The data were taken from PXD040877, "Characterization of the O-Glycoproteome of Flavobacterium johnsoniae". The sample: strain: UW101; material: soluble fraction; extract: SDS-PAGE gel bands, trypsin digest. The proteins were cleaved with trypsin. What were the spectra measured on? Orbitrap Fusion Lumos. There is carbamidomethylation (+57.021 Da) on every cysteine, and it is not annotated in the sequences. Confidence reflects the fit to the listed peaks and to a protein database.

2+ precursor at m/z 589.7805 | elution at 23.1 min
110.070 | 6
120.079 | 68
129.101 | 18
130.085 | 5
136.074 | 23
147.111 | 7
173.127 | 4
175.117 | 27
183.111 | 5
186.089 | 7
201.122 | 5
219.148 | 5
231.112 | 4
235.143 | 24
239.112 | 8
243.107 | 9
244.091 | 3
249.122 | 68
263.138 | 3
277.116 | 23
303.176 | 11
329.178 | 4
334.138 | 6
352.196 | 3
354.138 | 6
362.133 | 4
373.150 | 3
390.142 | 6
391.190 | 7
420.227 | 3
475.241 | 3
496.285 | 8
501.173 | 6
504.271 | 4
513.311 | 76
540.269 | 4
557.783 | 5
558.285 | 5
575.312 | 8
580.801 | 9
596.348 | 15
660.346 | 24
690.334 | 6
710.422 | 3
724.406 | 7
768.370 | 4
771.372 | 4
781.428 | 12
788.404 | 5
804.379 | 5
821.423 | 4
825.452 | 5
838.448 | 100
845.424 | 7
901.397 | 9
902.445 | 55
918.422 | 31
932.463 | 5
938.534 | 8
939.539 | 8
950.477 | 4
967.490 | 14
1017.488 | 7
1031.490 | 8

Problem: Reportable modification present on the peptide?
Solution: Yes. To report: oxidation on M6.

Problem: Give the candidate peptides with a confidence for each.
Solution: {"FEGGQM(+15.99)PLQR": 0.99}

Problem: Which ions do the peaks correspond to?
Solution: y1 = 175.117, y2 = 303.176, y4 = 513.311, y5 = 660.346, y6 = 788.404, y7 = 845.424, y8 = 902.445, y9 = 1031.490, b2 = 277.116, b3 = 334.138, y4-17 = 496.285, y5-64 = 596.348, y6-64 = 724.406, y6-17 = 771.372, y7-64 = 781.428, y8-64 = 838.448, y9-64 = 967.490, b4-18 = 373.150, a2 = 249.122, prec-64^2+ = 557.783, internal GGQ = 243.107, internal EGG = 244.091, internal GGQM(+15.99) = 390.142, Imm-F = 120.079, prec-64^2+ 13C = 558.285

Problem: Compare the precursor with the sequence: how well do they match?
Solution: The calculated m/z is 589.7848, so the error is -7.2 ppm.